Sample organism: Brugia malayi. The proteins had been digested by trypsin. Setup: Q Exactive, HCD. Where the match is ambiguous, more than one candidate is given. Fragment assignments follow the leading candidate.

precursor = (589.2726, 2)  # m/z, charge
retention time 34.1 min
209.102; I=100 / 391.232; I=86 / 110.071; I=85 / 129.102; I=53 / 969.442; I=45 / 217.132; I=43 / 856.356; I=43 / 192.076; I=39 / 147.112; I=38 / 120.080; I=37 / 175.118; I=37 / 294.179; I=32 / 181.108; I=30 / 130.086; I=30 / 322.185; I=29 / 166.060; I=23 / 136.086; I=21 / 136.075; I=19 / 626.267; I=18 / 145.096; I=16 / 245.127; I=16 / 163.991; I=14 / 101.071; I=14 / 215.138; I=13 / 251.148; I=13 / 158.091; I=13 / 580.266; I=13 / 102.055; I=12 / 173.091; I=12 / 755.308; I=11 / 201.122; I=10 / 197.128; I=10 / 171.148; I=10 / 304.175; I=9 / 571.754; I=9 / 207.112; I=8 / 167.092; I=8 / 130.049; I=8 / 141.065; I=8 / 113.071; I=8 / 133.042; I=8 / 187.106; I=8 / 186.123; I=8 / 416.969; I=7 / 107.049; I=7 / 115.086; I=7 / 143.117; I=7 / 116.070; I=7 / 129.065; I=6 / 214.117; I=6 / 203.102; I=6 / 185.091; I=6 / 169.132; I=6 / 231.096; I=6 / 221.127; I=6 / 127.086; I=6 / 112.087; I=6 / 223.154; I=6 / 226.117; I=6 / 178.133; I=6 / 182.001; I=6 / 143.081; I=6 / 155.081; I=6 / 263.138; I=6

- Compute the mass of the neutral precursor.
  Take the m/z, subtract 1.00728, multiply what remains by 2, and you get 1176.531 Da.

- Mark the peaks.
  y1 +R 175.118
y5 626.267
y6 +E 755.308
y8 +LT 969.442
b2 +AH 209.102
b3 +L 322.185
b8 856.356
y1-17 158.091
b3-18 304.175
a2 181.108
prec-18(2+) 580.266
imm E 102.055
imm H 110.071
imm R-17 112.087
imm F 120.080
imm C(cam) 133.042

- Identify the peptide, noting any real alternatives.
  AHLTEGC[Carbamidomethyl]SFR [near certain]

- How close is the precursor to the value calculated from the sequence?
  The calculated value is m/z 589.2746, and the resulting error is -3.3 ppm.

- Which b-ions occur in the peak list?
  b2, b3 and b8.

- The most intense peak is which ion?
  Ion: b2. m/z: 209.102. Corresponds to the first 2 residues (AH), charge 1+.